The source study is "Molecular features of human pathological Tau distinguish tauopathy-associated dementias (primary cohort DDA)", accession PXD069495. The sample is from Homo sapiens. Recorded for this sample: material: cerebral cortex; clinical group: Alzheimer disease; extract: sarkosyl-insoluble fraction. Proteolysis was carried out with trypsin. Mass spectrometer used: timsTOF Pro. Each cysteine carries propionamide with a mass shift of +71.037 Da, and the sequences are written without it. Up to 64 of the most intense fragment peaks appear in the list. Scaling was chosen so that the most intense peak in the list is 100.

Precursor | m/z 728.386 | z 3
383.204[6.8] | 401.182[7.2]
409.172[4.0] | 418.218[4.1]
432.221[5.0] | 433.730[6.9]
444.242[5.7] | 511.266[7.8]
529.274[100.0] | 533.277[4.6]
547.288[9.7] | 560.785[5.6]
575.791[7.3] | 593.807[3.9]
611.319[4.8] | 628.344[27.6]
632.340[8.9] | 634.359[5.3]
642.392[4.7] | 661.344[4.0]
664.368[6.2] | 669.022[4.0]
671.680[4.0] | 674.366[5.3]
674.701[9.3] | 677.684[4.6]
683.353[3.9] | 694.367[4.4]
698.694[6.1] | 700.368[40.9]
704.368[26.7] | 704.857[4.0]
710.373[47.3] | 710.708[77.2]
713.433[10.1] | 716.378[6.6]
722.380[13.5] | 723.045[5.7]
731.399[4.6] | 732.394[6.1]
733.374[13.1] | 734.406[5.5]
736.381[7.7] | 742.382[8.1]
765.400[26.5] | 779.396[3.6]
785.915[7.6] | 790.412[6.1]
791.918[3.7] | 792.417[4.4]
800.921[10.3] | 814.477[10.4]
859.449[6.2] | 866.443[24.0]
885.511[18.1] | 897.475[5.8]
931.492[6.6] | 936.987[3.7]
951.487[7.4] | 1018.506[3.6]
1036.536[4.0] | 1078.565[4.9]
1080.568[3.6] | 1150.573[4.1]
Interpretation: VQSK[+162.0528]IGSLDNITHVPGGGNK - very weak
Peak annotations: 432.221 y5; 529.274 y6; 628.344 y7; 765.400 y8; 383.204 y8(2+); 866.443 y9; 433.730 y9(2+); 547.288 y11(2+); 661.344 y13(2+); 704.857 y14(2+); 733.374 y15(2+); 611.319 y7-NH3; 593.807 b10-H2O(2+); 722.380 parent-H2O(3+)